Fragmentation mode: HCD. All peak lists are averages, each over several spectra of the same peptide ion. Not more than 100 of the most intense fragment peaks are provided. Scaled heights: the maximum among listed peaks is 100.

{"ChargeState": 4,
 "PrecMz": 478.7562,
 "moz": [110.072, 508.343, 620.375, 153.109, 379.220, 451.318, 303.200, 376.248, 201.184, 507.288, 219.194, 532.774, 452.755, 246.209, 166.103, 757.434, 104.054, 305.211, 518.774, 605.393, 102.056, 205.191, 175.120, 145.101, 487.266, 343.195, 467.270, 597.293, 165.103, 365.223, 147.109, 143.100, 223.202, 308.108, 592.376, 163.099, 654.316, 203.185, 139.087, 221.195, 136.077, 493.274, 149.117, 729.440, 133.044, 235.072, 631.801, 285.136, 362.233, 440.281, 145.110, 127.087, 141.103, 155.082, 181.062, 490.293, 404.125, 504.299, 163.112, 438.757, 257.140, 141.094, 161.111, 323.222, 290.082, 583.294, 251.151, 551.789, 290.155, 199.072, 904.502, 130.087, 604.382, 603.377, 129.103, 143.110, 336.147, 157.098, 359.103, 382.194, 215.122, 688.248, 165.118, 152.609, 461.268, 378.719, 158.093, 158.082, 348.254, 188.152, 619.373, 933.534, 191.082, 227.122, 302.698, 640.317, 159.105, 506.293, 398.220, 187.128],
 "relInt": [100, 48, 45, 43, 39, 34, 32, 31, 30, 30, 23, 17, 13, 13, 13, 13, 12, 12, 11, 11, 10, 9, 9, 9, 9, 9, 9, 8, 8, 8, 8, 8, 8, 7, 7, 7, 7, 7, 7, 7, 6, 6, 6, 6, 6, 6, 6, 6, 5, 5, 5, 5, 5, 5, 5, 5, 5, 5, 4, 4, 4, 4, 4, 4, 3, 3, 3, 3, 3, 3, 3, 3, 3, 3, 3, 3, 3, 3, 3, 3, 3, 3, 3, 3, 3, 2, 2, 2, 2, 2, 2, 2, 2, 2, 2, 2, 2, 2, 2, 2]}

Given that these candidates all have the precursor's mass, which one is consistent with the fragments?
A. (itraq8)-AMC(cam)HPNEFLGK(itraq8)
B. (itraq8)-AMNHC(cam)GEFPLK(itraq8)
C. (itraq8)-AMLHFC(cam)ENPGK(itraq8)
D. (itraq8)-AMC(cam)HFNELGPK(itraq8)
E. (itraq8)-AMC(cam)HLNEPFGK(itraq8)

(itraq8)-AMLHFC(cam)ENPGK(itraq8), choice C. Matches among the b and y ions: 5 for A, 3 for B, 14 for C, 6 for D and 4 for E.

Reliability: 99%
What each peak is:
y1: 451.318
y2: 508.343
y3: 605.393
y3(2+): 303.200
b1: 376.248
b2: 507.288
b3: 620.375
b4: 757.434
b4(2+): 379.220
b5: 904.502
b5(2+): 452.755
b6(2+): 532.774
b7(2+): 597.293
b8(2+): 654.316
a1: 348.254
a3: 592.376
a4: 729.440
int. PG-28: 127.087
int. PG: 155.082
int. LH: 251.151
int. HF-28: 257.140
int. HF: 285.136
int. C(cam)E: 290.082
int. FC(cam): 308.108
int. MLH: 382.194
int. LHF: 398.220
int. C(cam)EN: 404.125
imm(E): 102.056
imm(M): 104.054
imm(H): 110.072
imm(C(cam)): 133.044
tag ion: 305.211